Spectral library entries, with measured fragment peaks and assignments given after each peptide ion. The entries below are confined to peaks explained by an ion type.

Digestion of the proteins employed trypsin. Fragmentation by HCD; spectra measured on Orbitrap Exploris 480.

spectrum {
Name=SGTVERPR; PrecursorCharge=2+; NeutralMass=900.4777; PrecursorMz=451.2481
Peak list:
- 112.0876[10] <immonium R-NH3>
- 117.0665[8] <a2>
- 145.0616[13] <b2>
- 175.1196[30] <y1>
- 246.1100[20] <b3>
- 255.1473[11] <y2-NH3>
- 272.1733[100] <y2>
- 540.2927[27] <y4-NH3>
- 639.3607[13] <y5-NH3>
}
Estimated probability: 95%

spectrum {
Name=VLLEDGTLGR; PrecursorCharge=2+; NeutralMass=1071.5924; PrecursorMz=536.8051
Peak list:
- 175.1198[4] <y1>
- 185.1651[53] <a2>
- 199.1816[6] <internal-LL-CO>
- 213.1602[46] <b2>
- 215.1393[6] <internal-TL>
- 227.1763[5] <internal-LL>
- 232.1414[4] <y2>
- 243.1338[13] <internal-LE>
- 326.2436[5] <b3>
- 345.2257[3] <y3>
- 358.1609[3] <internal-LED>
- 421.7231[2] <y8-H2O++>
- 430.7297[5] <y8++>
- 503.2941[27] <y5>
- 600.3133[2] <y6-H2O>
- 618.3215[47] <y6>
- 729.3525[7] <y7-H2O>
- 747.3639[66] <y7>
- 842.4393[3] <y8-H2O>
- 860.4490[100] <y8>
- 973.5272[13] <y9>
}
Estimated probability: 99%

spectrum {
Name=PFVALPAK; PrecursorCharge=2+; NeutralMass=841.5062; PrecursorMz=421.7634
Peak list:
- 120.0813[12] <immonium F>
- 129.1034[15] <y1-H2O>
- 130.0865[9] <y1-NH3>
- 147.1138[24] <y1>
- 169.0982[6] <internal-PA>
- 217.1352[58] <a2>
- 245.1290[43] <b2>
- 315.2042[100] <y3>
- 318.1830[12] <internal-FVA>
- 344.1974[5] <b3>
- 415.2382[16] <b4>
- 428.2906[8] <y4>
- 499.3264[20] <y5>
- 528.3204[14] <b5>
- 598.3938[52] <y6>
- 745.4653[48] <y7>
}
Estimated probability: 99%

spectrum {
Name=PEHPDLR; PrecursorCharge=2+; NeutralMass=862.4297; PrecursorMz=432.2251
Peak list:
- 102.0556[9] <immonium E>
- 110.0719[78] <immonium H>
- 175.1198[15] <y1>
- 199.1090[20] <a2>
- 227.1040[10] <b2>
- 249.0998[6] <internal-EH-H2O>
- 267.1098[9] <internal-EH>
- 271.1783[4] <y2-NH3>
- 288.2047[100] <y2>
- 310.1711[6] <y5-H2O++>
- 319.1760[46] <y5++>
- 346.1540[4] <b3-H2O>
- 350.1467[7] <internal-HPD>
- 364.1635[19] <b3>
- 374.6935[5] <y6-H2O++>
- 383.6971[4] <y6++>
- 403.2306[6] <y3>
- 483.2612[4] <y4-NH3>
- 500.2857[84] <y4>
- 576.2441[14] <b5>
- 637.3447[38] <y5>
- 766.3888[18] <y6>
}
Estimated probability: 99%